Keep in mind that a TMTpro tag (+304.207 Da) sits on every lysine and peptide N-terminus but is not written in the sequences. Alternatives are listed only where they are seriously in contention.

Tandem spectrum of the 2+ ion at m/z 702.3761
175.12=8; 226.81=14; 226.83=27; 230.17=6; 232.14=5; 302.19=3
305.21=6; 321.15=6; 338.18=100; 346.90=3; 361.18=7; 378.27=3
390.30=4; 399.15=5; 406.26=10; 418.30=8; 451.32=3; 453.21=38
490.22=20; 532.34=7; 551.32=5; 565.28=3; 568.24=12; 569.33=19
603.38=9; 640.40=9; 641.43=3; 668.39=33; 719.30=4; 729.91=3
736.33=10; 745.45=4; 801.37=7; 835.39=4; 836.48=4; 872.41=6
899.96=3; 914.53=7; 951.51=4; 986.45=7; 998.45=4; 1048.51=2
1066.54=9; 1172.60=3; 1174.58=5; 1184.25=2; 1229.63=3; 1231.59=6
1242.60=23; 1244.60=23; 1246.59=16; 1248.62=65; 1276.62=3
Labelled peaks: 175.12: y1 | 232.14: y2 | 361.18: y3 | 490.22: y4 | 801.37: y7 | 872.41: y8 | 986.45: y9 | 418.30: b1 | 532.34: b2 | 603.38: b3 | 914.53: b6 | 1172.60: b8 | 1229.63: b9 | 390.30: a1 | 305.21: cleaved tag
Leading candidate: LNAPVDEQ(deam)GR
Chance of being right: 99%
Could also be: none
Chemical formula: C53[13C]7H99N15[15N]2O21
Calculated mass: 1402.7377 Da
Error: -0.0 ppm
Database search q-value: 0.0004
Precursor neutral mass: 1402.738 Da

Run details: Protein cleavage by trypsin. Data acquired on Orbitrap Fusion Lumos.